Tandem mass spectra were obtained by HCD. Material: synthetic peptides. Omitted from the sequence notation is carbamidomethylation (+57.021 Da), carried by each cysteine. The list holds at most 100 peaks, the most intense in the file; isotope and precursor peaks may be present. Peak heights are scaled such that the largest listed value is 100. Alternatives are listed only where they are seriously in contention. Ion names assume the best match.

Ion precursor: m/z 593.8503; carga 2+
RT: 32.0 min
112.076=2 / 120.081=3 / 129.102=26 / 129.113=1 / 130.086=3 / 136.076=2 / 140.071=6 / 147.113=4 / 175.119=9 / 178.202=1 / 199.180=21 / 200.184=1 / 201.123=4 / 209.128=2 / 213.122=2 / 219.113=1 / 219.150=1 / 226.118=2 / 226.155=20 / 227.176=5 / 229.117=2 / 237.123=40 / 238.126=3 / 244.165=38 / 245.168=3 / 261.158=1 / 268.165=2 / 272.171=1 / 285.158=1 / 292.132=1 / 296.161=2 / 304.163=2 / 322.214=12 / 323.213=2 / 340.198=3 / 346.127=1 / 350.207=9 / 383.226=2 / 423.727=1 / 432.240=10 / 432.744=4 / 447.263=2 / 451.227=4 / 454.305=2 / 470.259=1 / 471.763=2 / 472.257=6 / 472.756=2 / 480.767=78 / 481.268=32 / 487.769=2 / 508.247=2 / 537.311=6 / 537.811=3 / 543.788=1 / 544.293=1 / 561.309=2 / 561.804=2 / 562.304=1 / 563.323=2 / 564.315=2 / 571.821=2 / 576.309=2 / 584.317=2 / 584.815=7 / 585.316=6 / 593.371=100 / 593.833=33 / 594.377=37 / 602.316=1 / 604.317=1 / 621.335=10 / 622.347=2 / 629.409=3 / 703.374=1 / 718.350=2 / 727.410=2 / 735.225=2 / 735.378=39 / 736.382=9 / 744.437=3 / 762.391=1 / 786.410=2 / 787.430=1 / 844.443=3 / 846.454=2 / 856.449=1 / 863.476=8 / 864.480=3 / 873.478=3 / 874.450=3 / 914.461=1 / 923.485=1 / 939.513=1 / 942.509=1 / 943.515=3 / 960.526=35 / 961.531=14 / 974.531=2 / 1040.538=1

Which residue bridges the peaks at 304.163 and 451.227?
Between the peaks lies a gap of 147.064, matching phenylalanine (F), for which the residue mass is 147.068.

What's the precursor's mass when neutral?
1185.686 Da, obtained as 2 × (m/z − 1.00728).

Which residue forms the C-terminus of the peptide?
Arginine, written R.

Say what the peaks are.
120.081 is imm F; 129.113 is imm R; 175.119 is y1; 199.180 is a2; 200.184 is a2 isotope; 226.155 is internal-PK; 227.176 is b2; 261.158 is internal-IF; 285.158 is internal-NGI; 304.163 is y2; 340.198 is internal-PKN; 423.727 is y7-NH3^2+; 432.240 is y7^2+; 432.744 is y7^2+ isotope; 451.227 is y3; 471.763 is y8-H2O^2+; 472.257 is y8-NH3^2+; 472.756 is y8-NH3^2+ isotope; 480.767 is y8^2+; 481.268 is y8^2+ isotope; 537.311 is y9^2+; 537.811 is y9^2+ isotope; 564.315 is y4; 621.335 is y5; 718.350 is y6-NH3; 735.378 is y6; 736.382 is y6 isotope; 846.454 is y7-NH3; 863.476 is y7; 864.480 is y7 isotope; 942.509 is y8-H2O; 960.526 is y8; 961.531 is y8 isotope

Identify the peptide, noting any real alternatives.
LLPKNGIFER
Confidence: secure, 99%
Not ruled out: none found